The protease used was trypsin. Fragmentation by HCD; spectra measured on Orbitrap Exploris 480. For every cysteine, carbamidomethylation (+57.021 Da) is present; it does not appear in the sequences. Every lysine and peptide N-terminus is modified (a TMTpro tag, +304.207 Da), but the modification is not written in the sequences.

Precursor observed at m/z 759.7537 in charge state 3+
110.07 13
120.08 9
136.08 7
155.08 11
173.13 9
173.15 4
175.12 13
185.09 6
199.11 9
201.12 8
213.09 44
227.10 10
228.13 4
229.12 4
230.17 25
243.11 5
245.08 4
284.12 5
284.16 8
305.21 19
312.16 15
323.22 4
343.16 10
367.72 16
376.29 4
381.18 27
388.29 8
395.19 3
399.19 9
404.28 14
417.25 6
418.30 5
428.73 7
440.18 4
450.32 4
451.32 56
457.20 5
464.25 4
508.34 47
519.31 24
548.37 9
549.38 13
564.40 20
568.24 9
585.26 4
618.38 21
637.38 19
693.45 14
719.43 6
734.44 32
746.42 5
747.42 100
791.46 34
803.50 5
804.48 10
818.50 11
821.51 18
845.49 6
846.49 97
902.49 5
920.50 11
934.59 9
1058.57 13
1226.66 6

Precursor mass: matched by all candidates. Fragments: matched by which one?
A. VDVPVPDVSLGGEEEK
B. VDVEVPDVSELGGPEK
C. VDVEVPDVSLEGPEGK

C fits best.

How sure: 0.99
Fragment assignments:
451.32	y1
508.34	y2
637.38	y3
734.44	y4
367.72	y4(2+)
791.46	y5
920.50	y6
404.28	b1
519.31	b2
618.38	b3
747.42	b4
846.49	b5
1058.57	b7
902.49	y6-H2O
1226.66	b9-H2O
376.29	a1
719.43	a4
818.50	a5
155.08	int(GP)
173.13	int(SL-CO)
185.09	int(PD-CO)
199.11	int(PE-CO)
201.12	int(SL)
213.09	int(PD)
227.10	int(PE)
229.12	int(VE)
284.12	int(EGP)
312.16	int(VPD)
399.19	int(PDVS)
305.21	intact tag